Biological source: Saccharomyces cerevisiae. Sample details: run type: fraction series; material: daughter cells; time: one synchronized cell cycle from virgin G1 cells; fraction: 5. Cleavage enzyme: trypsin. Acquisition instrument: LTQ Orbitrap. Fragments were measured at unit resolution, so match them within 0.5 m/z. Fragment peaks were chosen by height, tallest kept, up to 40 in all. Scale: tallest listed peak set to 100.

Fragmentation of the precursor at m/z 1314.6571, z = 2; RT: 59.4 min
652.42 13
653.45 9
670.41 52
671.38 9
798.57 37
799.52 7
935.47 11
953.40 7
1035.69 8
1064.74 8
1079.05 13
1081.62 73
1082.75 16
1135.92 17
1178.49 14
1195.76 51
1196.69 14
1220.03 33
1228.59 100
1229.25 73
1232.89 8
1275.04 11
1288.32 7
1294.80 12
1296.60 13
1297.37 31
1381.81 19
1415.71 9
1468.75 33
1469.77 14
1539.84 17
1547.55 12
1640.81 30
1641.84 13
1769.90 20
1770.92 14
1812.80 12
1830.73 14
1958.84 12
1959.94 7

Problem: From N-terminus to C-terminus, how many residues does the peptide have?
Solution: 26 amino acid residues.

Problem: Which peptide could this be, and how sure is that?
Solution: GDGEISSNVETASSVNPSVKPQNAIK (0.99)

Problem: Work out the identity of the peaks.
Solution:
652.42 y6-H2O
670.41 y6
671.38 y6 M+1
798.57 y7
799.52 y7 M+1
935.47 y18²⁺
1035.69 y20²⁺
1079.05 y21²⁺
1081.62 y10
1082.75 y10 M+1
1135.92 y22²⁺
1195.76 y11
1196.69 y11 M+1
1228.59 y24²⁺
1294.80 y12
1381.81 y13
1415.71 b15-H2O
1468.75 y14
1469.77 y14 M+1
1539.84 y15
1547.55 b16
1640.81 y16
1641.84 y16 M+1
1769.90 y17
1770.92 y17 M+1
1812.80 b19-H2O
1830.73 b19
1958.84 b20
1959.94 b20 M+1

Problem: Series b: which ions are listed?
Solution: b16, b19 and b20.

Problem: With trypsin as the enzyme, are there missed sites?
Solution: None.